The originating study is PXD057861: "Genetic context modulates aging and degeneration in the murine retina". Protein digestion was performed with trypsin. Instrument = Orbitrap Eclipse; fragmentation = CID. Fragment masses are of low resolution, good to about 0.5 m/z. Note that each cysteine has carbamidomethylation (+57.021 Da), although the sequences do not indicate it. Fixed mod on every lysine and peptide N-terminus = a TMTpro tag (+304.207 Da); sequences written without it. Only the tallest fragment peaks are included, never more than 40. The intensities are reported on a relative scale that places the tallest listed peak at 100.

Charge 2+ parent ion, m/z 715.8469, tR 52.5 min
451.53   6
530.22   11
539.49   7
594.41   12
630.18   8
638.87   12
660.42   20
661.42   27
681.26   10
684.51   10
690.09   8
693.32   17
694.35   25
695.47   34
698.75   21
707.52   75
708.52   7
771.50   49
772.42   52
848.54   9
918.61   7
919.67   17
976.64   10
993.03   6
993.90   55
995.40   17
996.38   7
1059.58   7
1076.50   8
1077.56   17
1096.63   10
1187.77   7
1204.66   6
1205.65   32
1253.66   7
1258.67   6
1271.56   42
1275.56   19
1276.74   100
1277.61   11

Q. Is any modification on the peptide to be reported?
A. No modification to report.

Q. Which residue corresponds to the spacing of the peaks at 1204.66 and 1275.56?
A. The residue matching the gap of 70.90 is alanine (A), residue mass 71.04.

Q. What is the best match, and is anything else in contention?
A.
#1 TYSDFGTQAH, high, 99%

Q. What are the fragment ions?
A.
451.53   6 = ?
530.22   11 = ?
539.49   7 = ?
594.41   12 = ?
630.18   8 = ?
638.87   12 = ?
660.42   20 = y6
661.42   27 = ?
681.26   10 = ?
684.51   10 = ?
690.09   8 = ?
693.32   17 = ?
694.35   25 = ?
695.47   34 = ?
698.75   21 = ?
707.52   75 = ?
708.52   7 = ?
771.50   49 = b4
772.42   52 = ?
848.54   9 = ?
918.61   7 = b5
919.67   17 = ?
976.64   10 = ?
993.03   6 = ?
993.90   55 = ?
995.40   17 = ?
996.38   7 = ?
1059.58   7 = b7-NH3
1076.50   8 = b7
1077.56   17 = ?
1096.63   10 = ?
1187.77   7 = b8-NH3
1204.66   6 = b8
1205.65   32 = ?
1253.66   7 = ?
1258.67   6 = b9-NH3
1271.56   42 = ?
1275.56   19 = b9
1276.74   100 = ?
1277.61   11 = ?